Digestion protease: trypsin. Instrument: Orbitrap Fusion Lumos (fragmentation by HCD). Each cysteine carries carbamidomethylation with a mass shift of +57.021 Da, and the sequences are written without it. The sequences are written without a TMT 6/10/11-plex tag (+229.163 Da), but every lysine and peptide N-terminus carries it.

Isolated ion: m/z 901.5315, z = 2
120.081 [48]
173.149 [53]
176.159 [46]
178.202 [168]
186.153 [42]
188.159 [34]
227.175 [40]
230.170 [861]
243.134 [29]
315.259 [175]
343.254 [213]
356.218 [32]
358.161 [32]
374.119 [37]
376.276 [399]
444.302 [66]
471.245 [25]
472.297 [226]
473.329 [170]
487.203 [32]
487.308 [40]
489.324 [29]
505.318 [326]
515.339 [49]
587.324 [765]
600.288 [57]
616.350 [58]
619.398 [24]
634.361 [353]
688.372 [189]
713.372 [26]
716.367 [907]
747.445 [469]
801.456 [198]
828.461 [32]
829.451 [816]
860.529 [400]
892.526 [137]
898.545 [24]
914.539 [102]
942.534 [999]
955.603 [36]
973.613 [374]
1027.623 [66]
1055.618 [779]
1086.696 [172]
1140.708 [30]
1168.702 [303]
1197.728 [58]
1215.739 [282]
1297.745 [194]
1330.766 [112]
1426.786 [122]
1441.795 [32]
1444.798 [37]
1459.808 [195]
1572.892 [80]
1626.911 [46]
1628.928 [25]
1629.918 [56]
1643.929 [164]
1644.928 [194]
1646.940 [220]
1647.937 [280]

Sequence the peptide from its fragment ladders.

Precursor at m/z 901.5315 and 2+, hence neutral mass 1801.048 Da.

Series: y; read from: C-terminus; start: water plus a proton (19.018):
y1 376.276: +357.258 = K(+229.16)
y2 505.318: +129.042 = E
y3 634.361: +129.043 = E
y4 747.445: +113.084 = L/I
y5 860.529: +113.084 = L/I
y6 973.613: +113.084 = L/I
y7 1086.696: +113.083 = L/I
y8 1215.739: +129.043 = E
y9 1330.766: +115.027 = D
y10 1459.808: +129.042 = E
Delta (MH+ - last y): 342.25 = L/I with the terminal +229.16

b series read N-terminus first; origin at a proton (1.007):
b1 343.254: +342.247 = L/I with the terminal +229.16
b2 472.297: +129.043 = E
b3 587.324: +115.027 = D
b4 716.367: +129.043 = E
b5 829.451: +113.084 = L/I
b6 942.534: +113.083 = L/I
b7 1055.618: +113.084 = L/I
b8 1168.702: +113.084 = L/I
b9 1297.745: +129.043 = E
b10 1426.786: +129.041 = E
From the final b ion to the full peptide (MH+, water subtracted): 357.26 = K(+229.16)

So the match is LEDEILLLEEK, and its mass works out to 1801.049 Da. The mass differences alone cannot distinguish L from I.

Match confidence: very high, 99%
Peak annotations:
m/z 227.175: internal-IL
m/z 230.170: whole tag
m/z 243.134: internal-EI
m/z 315.259: a1
m/z 343.254: b1
m/z 356.218: internal-EIL
m/z 358.161: internal-DEI
m/z 374.119: internal-EDE
m/z 376.276: y1
m/z 444.302: a2
m/z 471.245: internal-DEIL
m/z 472.297: b2
m/z 487.203: internal-EDEI
m/z 487.308: y6++
m/z 505.318: y2
m/z 587.324: b3
m/z 616.350: y3-H2O
m/z 634.361: y3
m/z 688.372: a4
m/z 716.367: b4
m/z 747.445: y4
m/z 801.456: a5
m/z 829.451: b5
m/z 860.529: y5
m/z 892.526: prec-H2O++
m/z 914.539: a6
m/z 942.534: b6
m/z 955.603: y6-H2O
m/z 973.613: y6
m/z 1027.623: a7
m/z 1055.618: b7
m/z 1086.696: y7
m/z 1140.708: a8
m/z 1168.702: b8
m/z 1197.728: y8-H2O
m/z 1215.739: y8
m/z 1297.745: b9
m/z 1330.766: y9
m/z 1426.786: b10
m/z 1441.795: y10-H2O
m/z 1459.808: y10